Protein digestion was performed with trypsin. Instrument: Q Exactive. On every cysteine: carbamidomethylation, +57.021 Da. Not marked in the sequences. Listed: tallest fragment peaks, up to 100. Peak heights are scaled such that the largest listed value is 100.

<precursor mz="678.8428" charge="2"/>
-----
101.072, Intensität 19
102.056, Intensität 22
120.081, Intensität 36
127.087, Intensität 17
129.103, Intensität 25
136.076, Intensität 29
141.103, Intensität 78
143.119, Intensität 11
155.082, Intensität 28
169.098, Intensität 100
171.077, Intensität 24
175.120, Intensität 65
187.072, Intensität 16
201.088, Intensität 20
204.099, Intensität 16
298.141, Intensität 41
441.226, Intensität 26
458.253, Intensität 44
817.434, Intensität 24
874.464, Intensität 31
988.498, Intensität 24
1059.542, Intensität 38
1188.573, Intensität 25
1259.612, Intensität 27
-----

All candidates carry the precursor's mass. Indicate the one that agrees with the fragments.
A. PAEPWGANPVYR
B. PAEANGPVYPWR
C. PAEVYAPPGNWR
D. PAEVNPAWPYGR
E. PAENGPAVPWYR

B
b and y ions matched: 6 for A, 10 for B, 6 for C, 6 for D and 6 for E.

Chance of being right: 99%
Annotation: 175.120: y1; 458.253: y3; 817.434: y6; 874.464: y7; 988.498: y8; 1059.542: y9; 1188.573: y10; 1259.612: y11; 169.098: b2; 298.141: b3; 441.226: y3-NH3; 141.103: a2; 127.087: int GP-CO; 155.082: int GP; 201.088: int AE; 102.056: E immonium; 136.076: Y immonium